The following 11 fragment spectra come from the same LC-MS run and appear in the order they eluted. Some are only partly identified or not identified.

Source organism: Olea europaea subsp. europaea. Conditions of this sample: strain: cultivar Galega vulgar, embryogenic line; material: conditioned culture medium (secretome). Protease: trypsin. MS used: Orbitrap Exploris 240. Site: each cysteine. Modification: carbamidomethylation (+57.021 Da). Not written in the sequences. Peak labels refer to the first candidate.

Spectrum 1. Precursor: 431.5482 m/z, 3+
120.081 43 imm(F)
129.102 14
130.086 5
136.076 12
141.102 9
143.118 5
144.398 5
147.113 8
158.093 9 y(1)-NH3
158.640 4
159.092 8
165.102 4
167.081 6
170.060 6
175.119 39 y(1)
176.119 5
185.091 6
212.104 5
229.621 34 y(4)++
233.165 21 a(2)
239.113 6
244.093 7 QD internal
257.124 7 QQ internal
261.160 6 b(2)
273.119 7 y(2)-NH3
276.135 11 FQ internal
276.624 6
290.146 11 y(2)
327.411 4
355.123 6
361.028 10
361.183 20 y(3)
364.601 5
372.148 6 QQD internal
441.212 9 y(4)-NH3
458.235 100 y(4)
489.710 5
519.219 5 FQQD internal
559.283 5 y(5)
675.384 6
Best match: IFQQDTTPADR isolated at M+1 [near certain, 98%]

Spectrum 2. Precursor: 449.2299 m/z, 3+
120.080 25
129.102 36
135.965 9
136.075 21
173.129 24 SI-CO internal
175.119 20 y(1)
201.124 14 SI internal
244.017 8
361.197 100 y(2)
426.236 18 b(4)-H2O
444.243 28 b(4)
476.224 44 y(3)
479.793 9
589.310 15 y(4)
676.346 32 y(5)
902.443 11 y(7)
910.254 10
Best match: SDKLPESIDWR [near certain, 99%]

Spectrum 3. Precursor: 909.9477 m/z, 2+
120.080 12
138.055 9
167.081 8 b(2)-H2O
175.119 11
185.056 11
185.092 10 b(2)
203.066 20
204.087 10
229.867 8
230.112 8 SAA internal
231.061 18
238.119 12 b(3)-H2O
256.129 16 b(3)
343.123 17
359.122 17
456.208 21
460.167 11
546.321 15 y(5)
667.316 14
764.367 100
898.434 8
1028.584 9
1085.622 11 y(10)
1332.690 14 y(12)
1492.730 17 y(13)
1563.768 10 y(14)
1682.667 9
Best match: PSAACCSGLQQLAQTVK [very likely, 90%]

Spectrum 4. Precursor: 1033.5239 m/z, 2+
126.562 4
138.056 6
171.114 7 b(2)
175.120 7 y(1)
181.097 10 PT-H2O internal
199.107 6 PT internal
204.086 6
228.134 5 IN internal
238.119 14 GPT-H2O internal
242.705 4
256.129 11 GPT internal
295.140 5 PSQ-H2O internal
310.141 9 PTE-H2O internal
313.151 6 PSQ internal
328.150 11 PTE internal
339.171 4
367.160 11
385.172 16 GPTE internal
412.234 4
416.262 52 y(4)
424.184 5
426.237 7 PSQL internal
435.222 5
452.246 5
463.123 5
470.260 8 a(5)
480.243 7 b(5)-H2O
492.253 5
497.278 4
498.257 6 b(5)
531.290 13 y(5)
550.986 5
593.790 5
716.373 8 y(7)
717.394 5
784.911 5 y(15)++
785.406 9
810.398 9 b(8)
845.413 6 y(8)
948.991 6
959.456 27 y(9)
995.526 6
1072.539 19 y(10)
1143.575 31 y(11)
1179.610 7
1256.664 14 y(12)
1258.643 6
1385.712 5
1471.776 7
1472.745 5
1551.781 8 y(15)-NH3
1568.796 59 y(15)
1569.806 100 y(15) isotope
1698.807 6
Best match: IGPTEPSQLAINENAN[Deamidated]GLAR [near certain, 99%]

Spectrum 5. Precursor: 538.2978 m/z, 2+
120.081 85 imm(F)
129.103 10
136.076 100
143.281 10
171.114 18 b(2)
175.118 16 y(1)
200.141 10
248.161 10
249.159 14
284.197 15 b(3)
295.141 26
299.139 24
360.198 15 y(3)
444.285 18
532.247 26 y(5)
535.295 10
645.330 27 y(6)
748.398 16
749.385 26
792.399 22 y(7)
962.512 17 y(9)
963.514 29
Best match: IGLFLGDANR [near certain, 99%]

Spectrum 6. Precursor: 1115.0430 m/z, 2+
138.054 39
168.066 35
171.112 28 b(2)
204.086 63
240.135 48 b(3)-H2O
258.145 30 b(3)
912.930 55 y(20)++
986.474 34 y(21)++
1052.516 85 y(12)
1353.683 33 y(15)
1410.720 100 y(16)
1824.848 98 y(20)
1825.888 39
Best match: AVSFPADMGSTIGSGSSTGSSVVK [very likely, 90%]

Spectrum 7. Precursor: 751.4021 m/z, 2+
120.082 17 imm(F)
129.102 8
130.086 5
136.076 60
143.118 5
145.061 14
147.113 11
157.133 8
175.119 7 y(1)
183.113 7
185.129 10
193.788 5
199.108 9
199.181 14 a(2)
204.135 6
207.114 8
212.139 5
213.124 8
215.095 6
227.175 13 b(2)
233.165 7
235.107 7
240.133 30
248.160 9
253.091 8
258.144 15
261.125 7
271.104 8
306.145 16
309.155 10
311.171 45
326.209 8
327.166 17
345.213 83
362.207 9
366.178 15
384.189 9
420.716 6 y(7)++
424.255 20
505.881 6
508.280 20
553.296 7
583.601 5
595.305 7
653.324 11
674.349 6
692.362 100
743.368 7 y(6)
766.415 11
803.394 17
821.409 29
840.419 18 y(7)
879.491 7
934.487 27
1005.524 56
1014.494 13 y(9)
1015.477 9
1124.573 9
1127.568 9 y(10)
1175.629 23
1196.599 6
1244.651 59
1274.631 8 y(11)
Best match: IIFLSSPPVNEER isolated at M+1 [likely, 75%]; or none of these [long shot, 25%]

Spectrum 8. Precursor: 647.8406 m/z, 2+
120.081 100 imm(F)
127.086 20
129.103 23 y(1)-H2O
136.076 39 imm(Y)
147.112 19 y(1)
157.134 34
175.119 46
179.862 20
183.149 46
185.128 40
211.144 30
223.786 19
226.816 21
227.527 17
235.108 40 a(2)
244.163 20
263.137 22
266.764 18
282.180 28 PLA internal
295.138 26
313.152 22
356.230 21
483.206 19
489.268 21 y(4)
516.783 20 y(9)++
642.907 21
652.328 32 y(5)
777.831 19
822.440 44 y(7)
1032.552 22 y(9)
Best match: DFPLAVYQVDK [likely, 80%]; or none of these [long shot, 20%]

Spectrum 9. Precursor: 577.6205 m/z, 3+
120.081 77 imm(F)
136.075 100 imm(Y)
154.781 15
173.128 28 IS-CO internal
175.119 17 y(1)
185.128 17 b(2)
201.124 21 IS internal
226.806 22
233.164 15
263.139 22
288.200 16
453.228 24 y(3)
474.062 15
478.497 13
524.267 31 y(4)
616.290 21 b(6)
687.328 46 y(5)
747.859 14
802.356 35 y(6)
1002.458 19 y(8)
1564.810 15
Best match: IANTDTISLDYAMFR [near certain, 99%]

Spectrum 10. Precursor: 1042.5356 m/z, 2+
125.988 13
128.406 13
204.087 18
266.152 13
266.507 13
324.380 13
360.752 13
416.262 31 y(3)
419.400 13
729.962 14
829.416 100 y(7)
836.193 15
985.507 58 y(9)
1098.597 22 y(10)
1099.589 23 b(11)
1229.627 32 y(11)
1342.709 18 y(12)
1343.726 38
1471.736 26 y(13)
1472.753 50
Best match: ALGGSNIELMLGVPNSDLQR [very likely, 90%]

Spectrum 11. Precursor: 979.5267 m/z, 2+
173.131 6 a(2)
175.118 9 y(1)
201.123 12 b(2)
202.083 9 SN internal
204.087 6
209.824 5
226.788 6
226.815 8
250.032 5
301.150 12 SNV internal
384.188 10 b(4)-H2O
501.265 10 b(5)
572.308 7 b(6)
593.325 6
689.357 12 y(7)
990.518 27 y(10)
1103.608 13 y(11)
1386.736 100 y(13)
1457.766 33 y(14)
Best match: SLSNVAPWITTVGAGTLDR [very likely, 85%]; or none of these [long shot, 15%]